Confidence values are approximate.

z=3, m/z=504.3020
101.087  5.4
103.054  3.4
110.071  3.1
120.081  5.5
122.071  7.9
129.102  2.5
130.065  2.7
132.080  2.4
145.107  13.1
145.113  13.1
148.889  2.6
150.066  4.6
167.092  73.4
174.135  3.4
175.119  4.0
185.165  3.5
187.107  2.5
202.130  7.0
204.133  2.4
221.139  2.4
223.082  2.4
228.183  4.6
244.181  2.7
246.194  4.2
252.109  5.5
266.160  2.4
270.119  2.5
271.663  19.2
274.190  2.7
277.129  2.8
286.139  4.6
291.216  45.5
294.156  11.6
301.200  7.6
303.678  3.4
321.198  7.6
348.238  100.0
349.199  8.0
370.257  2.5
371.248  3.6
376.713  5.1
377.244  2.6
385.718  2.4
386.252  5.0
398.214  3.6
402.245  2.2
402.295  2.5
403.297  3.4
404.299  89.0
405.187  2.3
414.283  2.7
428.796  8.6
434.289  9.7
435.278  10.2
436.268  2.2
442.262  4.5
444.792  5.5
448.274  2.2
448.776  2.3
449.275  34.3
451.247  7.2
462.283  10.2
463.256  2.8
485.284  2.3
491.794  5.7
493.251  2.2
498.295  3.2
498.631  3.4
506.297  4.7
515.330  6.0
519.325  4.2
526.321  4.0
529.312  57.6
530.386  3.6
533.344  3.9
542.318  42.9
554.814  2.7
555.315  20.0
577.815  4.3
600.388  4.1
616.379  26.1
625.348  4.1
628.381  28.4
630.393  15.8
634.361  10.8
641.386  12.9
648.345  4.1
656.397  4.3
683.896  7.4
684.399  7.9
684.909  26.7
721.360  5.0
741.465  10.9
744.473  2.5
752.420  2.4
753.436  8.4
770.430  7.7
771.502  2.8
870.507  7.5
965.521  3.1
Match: (itraq4)-VLGDVIEVH(cam)GK(itraq4)
Conf.: 90%
Chemical formula: C62[13C]6H115N17[15N]2O19
Theoretical neutral mass: 1509.8759 Da
Mass error: +5.5 ppm
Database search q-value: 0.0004
From protein: Alpha-crystallin B chain (CRYAB, P02511)
Protein positions: 93-103
Taxon: Homo sapiens
Order not shown by the fragments: none
Fragment ions: 291.216 -> y1, 348.238 -> y2, 542.318 -> y3, 271.663 -> y3 2+, 641.386 -> y4, 321.198 -> y4 2+, 770.430 -> y5, 385.718 -> y5 2+, 442.262 -> y6 2+, 491.794 -> y7 2+, 577.815 -> y9 2+, 634.361 -> y10 2+, 244.181 -> b1, 414.283 -> b3, 529.312 -> b4, 628.381 -> b5, 741.465 -> b6, 870.507 -> b7, 274.190 -> y1-NH3, 752.420 -> y5-H2O, 376.713 -> y5-H2O 2+, 600.388 -> a5, 498.295 -> p-H2O 3+, 286.139 -> int LGD, 110.071 -> imm H, 498.631 -> p-H2O 3+ iso1

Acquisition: This sample is of Homo sapiens origin. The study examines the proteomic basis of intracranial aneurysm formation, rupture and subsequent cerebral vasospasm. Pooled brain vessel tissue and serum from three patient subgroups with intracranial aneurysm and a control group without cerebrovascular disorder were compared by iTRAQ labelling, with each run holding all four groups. Pooled tissue disrupted in liquid nitrogen, lysed in 0.5% SDS/100 mM TEAB, BCA assay; serum pooled and depleted with MARS-14 column; iTRAQ labelling; LC-MS/MS on LTQ Orbitrap. Protease used: trypsin. MS instrument: LTQ Orbitrap | fragmentation: HCD.